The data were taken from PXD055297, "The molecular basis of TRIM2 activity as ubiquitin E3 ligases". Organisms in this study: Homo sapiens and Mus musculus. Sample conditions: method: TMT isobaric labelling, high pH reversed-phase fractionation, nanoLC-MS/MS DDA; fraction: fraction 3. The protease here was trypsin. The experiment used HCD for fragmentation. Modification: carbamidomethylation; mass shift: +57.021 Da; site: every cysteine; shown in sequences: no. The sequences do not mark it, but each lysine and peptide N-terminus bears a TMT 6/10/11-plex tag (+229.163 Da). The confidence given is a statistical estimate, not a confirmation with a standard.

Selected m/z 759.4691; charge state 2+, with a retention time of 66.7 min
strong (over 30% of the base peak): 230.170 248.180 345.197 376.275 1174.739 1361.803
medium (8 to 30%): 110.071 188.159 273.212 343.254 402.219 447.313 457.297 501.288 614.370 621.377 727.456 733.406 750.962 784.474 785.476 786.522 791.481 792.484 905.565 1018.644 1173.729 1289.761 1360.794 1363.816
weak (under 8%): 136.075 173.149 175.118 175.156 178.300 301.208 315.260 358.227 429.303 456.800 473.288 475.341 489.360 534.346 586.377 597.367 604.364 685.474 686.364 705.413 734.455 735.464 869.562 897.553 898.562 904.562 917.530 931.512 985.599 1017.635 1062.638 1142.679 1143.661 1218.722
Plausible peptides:
  N(deam)GVLLGISSAK, probability 99%
Chemical formula: C62[13C]8H122N14[15N]2O20
Theoretical neutral mass: 1516.9230 Da
Share of listed intensity explained: 51%
Backbone bonds with an ion: 10 of 10
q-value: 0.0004
Protein: Laminin subunit alpha-1 (Lama1, P19137)
Position in protein: 2934-2944
Observed mass: 1516.924 Da
Order not shown by the fragments: none
Labelled peaks: 376.28 [y(1)], 447.31 [y(2)], 534.35 [y(3)], 621.38 [y(4)], 734.46 [y(5)], 791.48 [y(6)], 904.56 [y(7)], 1017.64 [y(8)], 1173.73 [y(10)], 345.20 [b(1)], 402.22 [b(2)], 501.29 [b(3)], 614.37 [b(4)], 727.46 [b(5)], 784.47 [b(6)], 897.55 [b(7)], 1142.68 [b(10)], 429.30 [y(2)-H2O], 473.29 [a(3)], 586.38 [a(4)], 869.56 [a(7)], 750.96 [prec-NH3 2+], 230.17 [tag ion], 898.56 [b(7) 13C]